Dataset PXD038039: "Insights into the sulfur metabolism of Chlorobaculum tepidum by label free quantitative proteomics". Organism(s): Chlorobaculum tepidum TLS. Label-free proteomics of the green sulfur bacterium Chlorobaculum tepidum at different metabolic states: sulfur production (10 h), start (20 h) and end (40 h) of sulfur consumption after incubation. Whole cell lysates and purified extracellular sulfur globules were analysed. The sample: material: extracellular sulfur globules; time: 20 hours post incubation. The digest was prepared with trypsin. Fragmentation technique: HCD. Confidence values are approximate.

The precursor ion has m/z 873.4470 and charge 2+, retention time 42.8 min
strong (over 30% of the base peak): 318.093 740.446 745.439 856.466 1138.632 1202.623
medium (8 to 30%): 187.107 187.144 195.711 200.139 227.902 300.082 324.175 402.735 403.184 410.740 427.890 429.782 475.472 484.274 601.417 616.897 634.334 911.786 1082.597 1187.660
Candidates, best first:
* DSDLIGNNIAVAGAM(ox)LR | 60%
Measured neutral mass: 1744.879 Da
Peak assignments:
mz,ion
318.093,b3
1138.632,y12-CH4SO
740.446,y8-CH4SO
1202.623,y12
634.334,y6
300.082,b3-H2O